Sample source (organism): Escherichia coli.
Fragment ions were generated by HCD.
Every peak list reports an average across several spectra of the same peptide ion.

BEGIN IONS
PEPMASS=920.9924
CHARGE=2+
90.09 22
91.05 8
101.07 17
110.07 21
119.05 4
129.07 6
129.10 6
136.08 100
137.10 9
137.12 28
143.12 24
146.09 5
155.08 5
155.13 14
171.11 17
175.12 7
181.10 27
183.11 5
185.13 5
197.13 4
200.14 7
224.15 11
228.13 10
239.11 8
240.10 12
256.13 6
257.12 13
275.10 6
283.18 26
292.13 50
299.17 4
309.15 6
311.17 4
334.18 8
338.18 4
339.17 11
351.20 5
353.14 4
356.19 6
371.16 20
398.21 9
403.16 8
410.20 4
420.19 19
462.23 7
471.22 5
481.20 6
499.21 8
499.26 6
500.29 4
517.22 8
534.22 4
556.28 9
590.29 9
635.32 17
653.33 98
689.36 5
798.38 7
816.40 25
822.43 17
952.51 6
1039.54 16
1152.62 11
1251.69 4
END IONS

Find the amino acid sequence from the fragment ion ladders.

A neutral mass of 1839.970 Da follows from the precursor at m/z 920.9924 with charge 2+.

y series (read from the C-terminus; start 19.018, water plus a proton):
y1 155.13: +136.11 = K(+8.01)
y? 283.18: +128.05 = a gap that fits Q, or A + G (order open)
y? 398.21: +115.03 = D
y? 499.26: +101.05 = T
y? 556.28: +57.02 = G
y? 653.33: +97.05 = P
y? 816.40: +163.07 = Y
y? 952.51: +136.11 = K(+8.01)
y? 1039.54: +87.03 = S
y? 1152.62: +113.08 = L/I
y? 1251.69: +99.07 = V
Gap between the last y ion and the whole peptide (MH+): 589.29 = unidentified residues

b series, reading in from the N-terminus, initial value a proton (1.007):
b2 171.11: +170.10 = a gap that fits A + V, or G + L/I (order open)
b3 334.18: +163.07 = Y
b4 462.23: +128.05 = Q
b5 590.29: +128.06 = Q
b6 689.36: +99.07 = V

That gives [170.10]YQQVLSK(+8)YPGTD[128.05]K(+8); these steps do not settle the rest. L = Leu or Ile.

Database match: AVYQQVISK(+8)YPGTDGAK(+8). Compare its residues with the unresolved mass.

Gap 170.10 -> AV (170.106)
Gap 128.05 -> GA (128.059)
The whole peptide comes to 1839.970 Da, against 1839.970 measured.

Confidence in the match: secure, 99%
Peak annotations: 136.08 immonium Y, 653.33 y7, 292.13 YQ internal, 137.12 y1-H2O, 283.18 y3, 816.40 y8, 143.12 a2, 371.16 PGTD internal, 420.19 YQQ internal, 101.07 immonium Q, 171.11 b2, 635.32 y7-H2O, 1039.54 y10, 155.13 y1, 257.12 QQ internal, 1152.62 y11, 224.15 SK(+8) internal, 228.13 QV internal, 556.28 y6, 590.29 b5, 398.21 y4, 334.18 b3, 499.21 PGTDGA internal, 200.14 QV-CO internal, 798.38 y8-H2O, 462.23 b4, 256.13 PGT internal, 129.07 GA internal, 499.26 y5, 952.51 y9, 356.19 QQV internal, 689.36 b6, 155.08 PG internal, 1251.69 y12, 500.29 ISK(+8)Y internal